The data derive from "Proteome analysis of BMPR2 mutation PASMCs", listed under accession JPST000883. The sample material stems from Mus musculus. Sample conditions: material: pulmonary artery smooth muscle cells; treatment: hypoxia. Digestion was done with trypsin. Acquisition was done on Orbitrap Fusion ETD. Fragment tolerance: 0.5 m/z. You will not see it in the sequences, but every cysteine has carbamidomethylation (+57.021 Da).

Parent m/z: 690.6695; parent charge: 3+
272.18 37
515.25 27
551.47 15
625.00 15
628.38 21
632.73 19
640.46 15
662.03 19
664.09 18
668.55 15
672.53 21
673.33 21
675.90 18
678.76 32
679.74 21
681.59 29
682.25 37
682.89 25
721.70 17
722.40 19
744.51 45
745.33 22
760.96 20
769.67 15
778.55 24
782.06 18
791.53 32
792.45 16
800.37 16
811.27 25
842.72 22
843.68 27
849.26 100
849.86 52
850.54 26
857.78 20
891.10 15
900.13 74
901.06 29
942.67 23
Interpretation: VSYSLNGKDWEYIQDPR
Est. probability: 99%
Other candidates: none close
Formula: C93H136N24O30
Precursor error: +0.6 ppm
Bonds covered: 8 of 16
Protein's organism: Mus musculus
Ions assigned:
y2 272.18
y4 515.25
y5 628.38
b11++ 640.46
y12++ 760.96
b13++ 778.55
y6 791.53
y6 13C 792.45
b14++ 842.72
b8 849.26
b15-H2O++ 891.10
b15++ 900.13
y15++ 942.67